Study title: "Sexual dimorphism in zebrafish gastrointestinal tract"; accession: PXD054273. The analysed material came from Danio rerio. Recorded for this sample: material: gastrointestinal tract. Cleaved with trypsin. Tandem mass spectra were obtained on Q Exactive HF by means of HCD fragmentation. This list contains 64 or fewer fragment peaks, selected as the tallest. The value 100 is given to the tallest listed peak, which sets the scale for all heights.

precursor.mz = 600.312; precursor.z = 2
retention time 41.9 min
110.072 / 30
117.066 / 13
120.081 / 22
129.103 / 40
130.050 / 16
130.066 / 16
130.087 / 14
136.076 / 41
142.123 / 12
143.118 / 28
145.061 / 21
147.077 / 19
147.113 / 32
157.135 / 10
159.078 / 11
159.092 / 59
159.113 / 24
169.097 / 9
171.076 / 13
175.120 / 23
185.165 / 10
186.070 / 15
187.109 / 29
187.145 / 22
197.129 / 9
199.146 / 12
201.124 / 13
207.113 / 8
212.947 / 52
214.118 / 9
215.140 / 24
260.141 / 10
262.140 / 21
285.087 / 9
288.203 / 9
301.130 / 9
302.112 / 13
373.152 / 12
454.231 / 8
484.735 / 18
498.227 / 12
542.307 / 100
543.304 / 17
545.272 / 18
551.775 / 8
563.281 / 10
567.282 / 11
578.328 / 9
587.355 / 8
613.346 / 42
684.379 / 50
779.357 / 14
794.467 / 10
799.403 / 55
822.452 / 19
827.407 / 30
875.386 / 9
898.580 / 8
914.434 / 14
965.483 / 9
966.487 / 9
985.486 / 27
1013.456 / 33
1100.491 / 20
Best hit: LTWDAAPGNVR, probability 99%
Modified residues: none
Chemical formula: C53H82N16O16
Calculated mass: 1198.6095 Da
Explained intensity: 34%
Backbone bonds with an ion: 6 of 10
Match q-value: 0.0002
Organism: Danio rerio
Order not shown by the fragments: L1-T2, P7-V10
Assignments: y5 (542.307) | W immonium (159.092) | y8 (799.403) | y7 (684.379) | y6 (613.346) | y9 (985.486) | b2 (215.140) | y1 (175.120) | a2 (187.145) | y9-NH3^2+ (484.735) | int. WDA (373.152) | b2-H2O (197.129)